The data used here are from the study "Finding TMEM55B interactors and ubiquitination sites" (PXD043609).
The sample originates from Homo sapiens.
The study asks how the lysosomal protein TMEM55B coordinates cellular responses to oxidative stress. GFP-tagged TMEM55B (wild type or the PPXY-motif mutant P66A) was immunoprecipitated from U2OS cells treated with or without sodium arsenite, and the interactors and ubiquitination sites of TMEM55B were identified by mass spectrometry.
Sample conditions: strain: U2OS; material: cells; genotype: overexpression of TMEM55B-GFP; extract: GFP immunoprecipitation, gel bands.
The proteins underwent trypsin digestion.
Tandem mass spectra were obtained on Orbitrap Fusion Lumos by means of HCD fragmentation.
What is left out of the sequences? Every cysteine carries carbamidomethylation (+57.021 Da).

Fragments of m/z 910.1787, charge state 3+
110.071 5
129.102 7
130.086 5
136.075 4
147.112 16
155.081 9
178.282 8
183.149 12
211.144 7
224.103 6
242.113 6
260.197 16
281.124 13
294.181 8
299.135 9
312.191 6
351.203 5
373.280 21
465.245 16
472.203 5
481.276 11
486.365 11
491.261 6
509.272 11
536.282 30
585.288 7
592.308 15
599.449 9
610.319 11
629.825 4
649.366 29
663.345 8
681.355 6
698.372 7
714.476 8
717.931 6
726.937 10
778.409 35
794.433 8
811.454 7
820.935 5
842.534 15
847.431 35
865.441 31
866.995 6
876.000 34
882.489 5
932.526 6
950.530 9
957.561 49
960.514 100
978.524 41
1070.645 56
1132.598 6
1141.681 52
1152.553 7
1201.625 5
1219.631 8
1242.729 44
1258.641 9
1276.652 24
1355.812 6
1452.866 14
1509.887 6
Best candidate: N(+0.98)LVHAIESLPGSGPLTALDQDLLLLK
Confidence in the match: 95%
Chemical formula: C123H206N30O39; Calculated mass: 2727.5058 Da; Precursor mass error: +3.1 ppm; Explained intensity: 88%; Bonds covered: 21 of 25; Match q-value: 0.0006; Source protein: Oxysterol-binding protein-related protein 10 (OSBPL10, Q9BXB5); Protein positions: 254-279; Order not shown by the fragments: N1-H4, P10-G11
Annotation: imm. H (110.071); y1-H2O (129.102); y1-NH3 (130.086); y1 (147.112); internal PG (155.081); internal LP-CO (183.149); internal LP (211.144); internal PGS-H2O (224.103); internal PGS (242.113); y2 (260.197); internal PLT-H2O (294.181); internal PGSG (299.135); internal PLT (312.191); y3 (373.280); b4 (465.245); internal LDQD (472.203); y4 (486.365); internal PGSGPL (509.272); b5 (536.282); y5 (599.449); b12(2+) (610.319); b13-H2O(2+) (629.825); b6 (649.366); y6 (714.476); y13-H2O(2+) (717.931); y13(2+) (726.937); b7 (778.409); b17-H2O(2+) (820.935); y7 (842.534); b8-H2O (847.431); b8 (865.441); y17-H2O(2+) (866.995); y17(2+) (876.000); a9 (950.530); y8 (957.561); b9-H2O (960.514); b9 (978.524); y9 (1070.645); b11 (1132.598); y10 (1141.681); b12-H2O (1201.625); b12 (1219.631); y11 (1242.729); b13-H2O (1258.641); b13 (1276.652); y12 (1355.812); y13 (1452.866); y14 (1509.887)